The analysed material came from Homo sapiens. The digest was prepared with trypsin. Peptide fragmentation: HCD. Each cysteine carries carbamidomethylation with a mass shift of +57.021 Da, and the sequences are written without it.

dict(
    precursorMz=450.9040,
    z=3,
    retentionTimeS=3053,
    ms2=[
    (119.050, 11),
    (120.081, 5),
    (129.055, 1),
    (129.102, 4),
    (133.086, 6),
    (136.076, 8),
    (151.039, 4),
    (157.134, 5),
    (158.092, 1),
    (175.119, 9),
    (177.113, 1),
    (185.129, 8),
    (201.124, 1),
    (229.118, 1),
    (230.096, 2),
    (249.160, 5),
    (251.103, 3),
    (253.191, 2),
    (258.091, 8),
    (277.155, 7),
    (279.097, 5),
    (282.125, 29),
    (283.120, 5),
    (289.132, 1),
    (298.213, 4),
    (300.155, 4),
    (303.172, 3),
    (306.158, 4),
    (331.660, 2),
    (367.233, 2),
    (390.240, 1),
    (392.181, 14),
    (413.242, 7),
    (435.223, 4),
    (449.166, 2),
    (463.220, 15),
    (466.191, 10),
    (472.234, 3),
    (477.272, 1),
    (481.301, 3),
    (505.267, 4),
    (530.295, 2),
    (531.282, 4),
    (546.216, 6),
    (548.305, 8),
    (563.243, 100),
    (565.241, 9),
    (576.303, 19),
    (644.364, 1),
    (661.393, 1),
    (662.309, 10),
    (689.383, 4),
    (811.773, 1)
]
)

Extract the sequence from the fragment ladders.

The precursor at m/z 450.9040 with charge 3+ has a neutral mass of 1349.690 Da.

The y series goes from the C-terminus, and its starting value is water plus a proton (19.018):
y1 175.119: +156.101 = R
y2 306.158: +131.039 = M
y3 466.191: +160.033 = C(+57.02)
y4 563.243: +97.052 = P
y5 662.309: +99.066 = V
From the final y ion to the full peptide (MH+): 688.39 = a stretch that the mass alone does not identify

b ladder as read from the N-terminus, with a proton (1.007) as the base:
b2 185.129: +184.122 = perhaps A + L/I (order unknown)
b3 298.213: +113.084 = L/I
b4 413.242: +115.029 = D
b5 576.303: +163.061 = Y
b6 689.383: +113.080 = L/I

From these steps alone: {184.122}LDYLVPCMR. Read L as L or I.

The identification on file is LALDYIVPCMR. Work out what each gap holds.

Gap 184.122 -> LA (184.121)
Peptide mass: 1349.684 Da (calculated).

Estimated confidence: very high, 99%
Annotation:
136.076: Y immonium
157.134: a2+
158.092: y1-NH3+
175.119: y1+
185.129: b2+
201.124: LD-CO internal
229.118: LD internal
230.096: PC-CO internal
249.160: YI-CO internal
251.103: DY-CO internal
258.091: PC internal
277.155: YI internal
279.097: DY internal
282.125: y4++
289.132: y2-NH3+
298.213: b3+
300.155: ALD internal
306.158: y2+
331.660: y5++
392.181: LDY internal
413.242: b4+
449.166: y3-NH3+
463.220: ALDY internal
466.191: y3+
505.267: LDYI internal
546.216: y4-NH3+
548.305: a5+
563.243: y4+
576.303: b5+
661.393: a6+
662.309: y5+
689.383: b6+